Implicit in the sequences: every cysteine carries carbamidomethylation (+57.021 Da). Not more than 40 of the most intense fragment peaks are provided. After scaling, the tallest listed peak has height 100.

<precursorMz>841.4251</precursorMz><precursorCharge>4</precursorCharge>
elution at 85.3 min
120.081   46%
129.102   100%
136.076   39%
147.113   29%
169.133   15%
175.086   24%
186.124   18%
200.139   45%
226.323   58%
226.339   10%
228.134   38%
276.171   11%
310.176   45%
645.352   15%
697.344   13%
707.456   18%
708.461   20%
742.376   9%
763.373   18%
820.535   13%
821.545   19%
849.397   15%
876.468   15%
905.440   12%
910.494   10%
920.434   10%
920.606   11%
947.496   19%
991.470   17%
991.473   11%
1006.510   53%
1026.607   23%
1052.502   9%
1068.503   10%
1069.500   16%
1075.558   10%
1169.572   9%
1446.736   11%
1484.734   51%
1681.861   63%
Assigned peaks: {"147.113": "y1 +K", "310.176": "y2 +Y", "1006.510": "y8", "742.376": "y11^2 +W[+15.9949]FK", "228.134": "b2 +NI", "1052.502": "b10", "129.102": "y1-18", "905.440": "b9-18", "200.139": "a2", "697.344": "internal PEELID", "120.081": "immonium F", "136.076": "immonium Y"}
Proposed peptide: NIIHGSDSVESAEKEIGLW[+15.9949]FKPEELIDYK
How sure: 35%
Other candidates: none close

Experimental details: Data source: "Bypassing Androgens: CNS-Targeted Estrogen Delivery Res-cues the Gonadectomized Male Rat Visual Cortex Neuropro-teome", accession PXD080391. The sample analysed here came from Rattus norvegicus. The sample: strain: Brown Norway; material: visual cortex; treatment: orchiectomy. Proteins were digested with trypsin. Data were collected on Orbitrap Exploris 480.